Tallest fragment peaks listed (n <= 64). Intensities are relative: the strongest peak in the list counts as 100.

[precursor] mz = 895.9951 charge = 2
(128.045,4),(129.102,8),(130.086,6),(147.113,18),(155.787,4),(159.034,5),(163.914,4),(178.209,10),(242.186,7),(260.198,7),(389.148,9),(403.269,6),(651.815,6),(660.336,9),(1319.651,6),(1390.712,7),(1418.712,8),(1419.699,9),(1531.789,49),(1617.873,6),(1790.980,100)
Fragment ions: y1-H2O (129.102) | y1-NH3 (130.086) | y1 (147.113) | y2-H2O (242.186) | y2 (260.198) | b3 (389.148) | b11-NH3++ (651.815) | b11++ (660.336) | b11 (1319.651) | a12 (1390.712) | b12 (1418.712) | b13 (1531.789) | p (1790.980)
Top hit: MEQLQLFRGDTVLLK
P(correct): 0.90
Not ruled out: none
Calculated mass: 1789.9760 Da | Error: -0.2 ppm | Cleavages seen: 5 of 14 | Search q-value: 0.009 | Observed mass: 1789.976 Da

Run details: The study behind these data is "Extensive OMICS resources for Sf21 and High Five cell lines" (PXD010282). Organisms in this study: Spodoptera frugiperda and Trichoplusia ni. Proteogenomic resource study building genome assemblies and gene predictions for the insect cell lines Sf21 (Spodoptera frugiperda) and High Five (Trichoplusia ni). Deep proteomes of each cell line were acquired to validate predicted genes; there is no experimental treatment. Recorded for this sample: strain: High Five; material: cells; extract: tryptic peptides, high pH reversed-phase prefractionated; method: MaxQuant Andromeda peak list, HCD FTMS. Protease: trypsin. Multiply charged fragments may be listed at their singly charged m/z, since the data were charge-deconvoluted.